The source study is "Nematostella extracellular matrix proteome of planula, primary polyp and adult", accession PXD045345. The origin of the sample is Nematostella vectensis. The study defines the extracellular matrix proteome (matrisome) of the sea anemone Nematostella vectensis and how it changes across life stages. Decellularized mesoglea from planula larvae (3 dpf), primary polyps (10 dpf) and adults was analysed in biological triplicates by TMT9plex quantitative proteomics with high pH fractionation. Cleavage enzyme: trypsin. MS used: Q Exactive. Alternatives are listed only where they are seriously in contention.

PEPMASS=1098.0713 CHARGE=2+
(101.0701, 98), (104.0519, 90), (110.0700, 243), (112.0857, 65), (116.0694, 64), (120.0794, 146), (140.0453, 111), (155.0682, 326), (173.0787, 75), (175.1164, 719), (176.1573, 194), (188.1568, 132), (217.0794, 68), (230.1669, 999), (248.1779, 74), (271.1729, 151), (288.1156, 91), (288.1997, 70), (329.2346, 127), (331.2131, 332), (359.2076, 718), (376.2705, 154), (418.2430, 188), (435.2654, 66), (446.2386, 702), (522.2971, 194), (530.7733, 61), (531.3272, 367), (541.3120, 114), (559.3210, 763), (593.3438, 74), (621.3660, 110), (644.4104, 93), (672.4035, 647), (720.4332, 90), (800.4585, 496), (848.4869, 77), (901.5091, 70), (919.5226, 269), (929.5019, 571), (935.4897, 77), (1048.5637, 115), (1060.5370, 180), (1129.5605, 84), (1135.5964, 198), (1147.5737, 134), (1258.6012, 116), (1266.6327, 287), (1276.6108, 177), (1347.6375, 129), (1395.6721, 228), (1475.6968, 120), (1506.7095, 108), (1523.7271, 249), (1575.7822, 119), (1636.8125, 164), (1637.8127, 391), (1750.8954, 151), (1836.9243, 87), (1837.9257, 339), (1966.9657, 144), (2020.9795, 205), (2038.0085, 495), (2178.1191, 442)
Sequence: (tmt)-ESLLQEMSEAQVVSFIR (confidence 0.90)
Molecular formula: C93[13C]4H160N23[15N]O31S; Calculated monoisotopic mass: 2194.1507 Da; Bond coverage: 16 of 16; Protein's organism: Nematostella vectensis; Residues the ladder does not order: none
Ions assigned: 230.1669 (cleaved tag); 559.3210 (b3); 175.1164 (y1); 359.2076 (b1); 446.2386 (b2); 672.4035 (b4); 929.5019 (b6); 800.4585 (b5); 531.3272 (a3); 331.2131 (a1); 1266.6327 (y11); 919.5226 (y8); 1523.7271 (y13); 1395.6721 (y12); 1135.5964 (y10); 522.2971 (y4); 418.2430 (a2); 1060.5370 (b7); 1276.6108 (b9); 1636.8125 (y14); 271.1729 (y2-NH3); 120.0794 (F immonium); 1147.5737 (b8); 1347.6375 (b10); 1475.6968 (b11); 1258.6012 (b9-H2O); 1048.5637 (y9); 541.3120 (b3-H2O); 621.3660 (y5); 1506.7095 (y13-NH3); 101.0701 (Q immonium); 644.4104 (a4); 288.1156 (internal SEA); 104.0519 (M immonium); 720.4332 (y6); 1836.9243 (y16); 1129.5605 (b8-H2O); 848.4869 (y7); 288.1997 (y2); 901.5091 (y8-H2O); 217.0794 (internal SE); 435.2654 (y3); 112.0857 (R-NH3 immonium)